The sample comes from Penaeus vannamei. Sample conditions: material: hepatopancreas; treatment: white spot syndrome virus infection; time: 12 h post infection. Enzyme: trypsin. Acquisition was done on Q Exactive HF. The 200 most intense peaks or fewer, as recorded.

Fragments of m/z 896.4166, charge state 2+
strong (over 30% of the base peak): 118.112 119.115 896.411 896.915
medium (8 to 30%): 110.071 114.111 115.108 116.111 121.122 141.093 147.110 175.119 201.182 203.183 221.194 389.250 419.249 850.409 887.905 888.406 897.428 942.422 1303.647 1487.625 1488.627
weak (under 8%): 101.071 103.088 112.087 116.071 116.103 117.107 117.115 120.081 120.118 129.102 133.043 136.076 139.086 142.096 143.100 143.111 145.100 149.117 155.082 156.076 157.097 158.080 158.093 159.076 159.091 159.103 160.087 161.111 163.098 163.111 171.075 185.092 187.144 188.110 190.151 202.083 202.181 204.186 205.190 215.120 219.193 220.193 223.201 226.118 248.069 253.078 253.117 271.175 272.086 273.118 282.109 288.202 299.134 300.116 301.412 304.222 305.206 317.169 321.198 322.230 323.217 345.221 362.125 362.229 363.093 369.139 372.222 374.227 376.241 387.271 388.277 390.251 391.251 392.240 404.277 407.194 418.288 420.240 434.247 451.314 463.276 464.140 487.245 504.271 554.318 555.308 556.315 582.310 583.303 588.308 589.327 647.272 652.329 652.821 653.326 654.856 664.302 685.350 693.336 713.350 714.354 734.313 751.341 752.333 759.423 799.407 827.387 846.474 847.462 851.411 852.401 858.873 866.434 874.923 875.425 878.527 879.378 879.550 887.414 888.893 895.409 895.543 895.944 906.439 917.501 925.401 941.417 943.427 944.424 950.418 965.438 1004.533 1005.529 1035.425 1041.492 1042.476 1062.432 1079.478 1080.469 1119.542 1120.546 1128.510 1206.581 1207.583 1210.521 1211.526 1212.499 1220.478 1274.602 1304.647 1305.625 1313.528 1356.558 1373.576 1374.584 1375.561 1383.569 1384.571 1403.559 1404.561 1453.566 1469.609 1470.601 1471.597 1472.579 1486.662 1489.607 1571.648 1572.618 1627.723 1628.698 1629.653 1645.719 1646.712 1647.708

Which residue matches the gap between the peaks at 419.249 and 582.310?
The separation is 163.061, consistent with tyrosine (Y) at residue mass 163.063.

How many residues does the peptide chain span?
Residue count: 12.

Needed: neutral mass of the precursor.
The neutral mass is 1790.819 Da, from (m/z − 1.00728) × 2.

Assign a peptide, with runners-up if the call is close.
* (itraq8)-NYMNDVSC(cam)DTIR (confidence 99%)

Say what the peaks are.
112.087 -> imm. R-NH3, 114.111 -> tag reporter, 115.108 -> tag reporter, 116.103 -> tag reporter, 116.111 -> tag reporter, 117.107 -> tag reporter, 117.115 -> tag reporter, 118.112 -> tag reporter, 119.115 -> tag reporter, 120.118 -> tag reporter, 121.122 -> tag reporter, 133.043 -> imm. C(cam), 136.076 -> imm. Y, 158.093 -> y1-NH3, 175.119 -> y1, 271.175 -> y2-NH3, 288.202 -> y2, 363.093 -> int. SC(cam)D, 372.222 -> y3-NH3, 389.250 -> y3, 390.251 -> y3 M+1, 419.249 -> b1, 464.140 -> int. SC(cam)DT, 487.245 -> y4-NH3, 504.271 -> y4, 554.318 -> a2, 582.310 -> b2, 647.272 -> y5-NH3, 664.302 -> y5, 685.350 -> a3, 713.350 -> b3, 714.354 -> b3 M+1, 734.313 -> y6-NH3, 751.341 -> y6, 799.407 -> a4, 827.387 -> b4, 850.409 -> y7, 851.411 -> y7 M+1, 887.414 -> p-H2O 2+, 887.905 -> p-NH3 2+, 888.406 -> p-NH3 2+ M+1, 896.411 -> p 2+, 896.915 -> p 2+ M+1, 925.401 -> b5-NH3, 942.422 -> b5, 943.427 -> b5 M+1, 944.424 -> b5 M+2, 965.438 -> y8, 1041.492 -> b6, 1062.432 -> y9-NH3, 1079.478 -> y9, 1128.510 -> b7, 1210.521 -> y10, 1211.526 -> y10 M+1, 1356.558 -> y11-NH3, 1373.576 -> y11, 1374.584 -> y11 M+1, 1403.559 -> b9, 1404.561 -> b9 M+1, 1487.625 -> b10-NH3, 1488.627 -> b10-NH3 M+1

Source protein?
C-type lectin 3 (C7M84_005708, A0A423TH01), residues 137 to 148.